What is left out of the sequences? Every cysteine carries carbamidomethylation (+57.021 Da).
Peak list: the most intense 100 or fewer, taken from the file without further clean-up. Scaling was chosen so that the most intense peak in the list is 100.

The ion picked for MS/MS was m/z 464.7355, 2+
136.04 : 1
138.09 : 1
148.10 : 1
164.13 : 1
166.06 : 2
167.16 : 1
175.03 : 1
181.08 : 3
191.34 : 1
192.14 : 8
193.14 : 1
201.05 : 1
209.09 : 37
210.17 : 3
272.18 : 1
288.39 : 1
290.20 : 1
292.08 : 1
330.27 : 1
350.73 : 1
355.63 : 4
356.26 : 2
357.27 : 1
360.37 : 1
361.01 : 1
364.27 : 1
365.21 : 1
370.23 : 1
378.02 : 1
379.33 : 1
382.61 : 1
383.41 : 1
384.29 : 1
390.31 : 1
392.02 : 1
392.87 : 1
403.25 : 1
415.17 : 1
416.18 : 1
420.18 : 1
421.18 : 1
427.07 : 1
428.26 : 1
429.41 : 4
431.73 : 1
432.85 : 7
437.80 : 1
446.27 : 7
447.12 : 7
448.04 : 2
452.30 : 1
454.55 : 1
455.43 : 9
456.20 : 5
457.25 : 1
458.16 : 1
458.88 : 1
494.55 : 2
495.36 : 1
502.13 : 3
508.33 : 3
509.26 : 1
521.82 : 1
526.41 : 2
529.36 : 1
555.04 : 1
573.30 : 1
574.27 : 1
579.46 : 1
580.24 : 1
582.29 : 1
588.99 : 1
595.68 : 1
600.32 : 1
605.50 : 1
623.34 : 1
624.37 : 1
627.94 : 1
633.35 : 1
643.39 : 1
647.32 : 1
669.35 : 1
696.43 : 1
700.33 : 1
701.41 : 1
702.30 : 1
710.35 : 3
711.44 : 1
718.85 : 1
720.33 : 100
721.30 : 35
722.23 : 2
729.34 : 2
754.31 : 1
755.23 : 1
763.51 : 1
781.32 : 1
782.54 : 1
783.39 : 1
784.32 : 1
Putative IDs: {"AHPDSFVR": "99%"}
Elemental formula: C41H61N13O12
Share of listed intensity explained: 66%
Cleavages seen: 2 of 7
Protein's organism: Ceratopteris richardii
Order not shown by the fragments: P3-R8
Interpreted peaks:
  720.33 y6
  209.09 b2
  721.30 y6 isotope
  455.43 p-H2O++
  192.14 b2-NH3
  429.41 y7++
  181.08 a2

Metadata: The sample was sourced from Ceratopteris richardii. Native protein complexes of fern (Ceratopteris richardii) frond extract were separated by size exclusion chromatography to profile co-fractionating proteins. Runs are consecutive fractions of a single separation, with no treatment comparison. Recorded for this sample: run type: fraction series; material: frond extract; extract: native extract, size exclusion chromatography. The proteins underwent trypsin digestion. The experiment used Orbitrap Fusion as its mass spectrometer. Fragment m/z values are accurate only to about 0.5.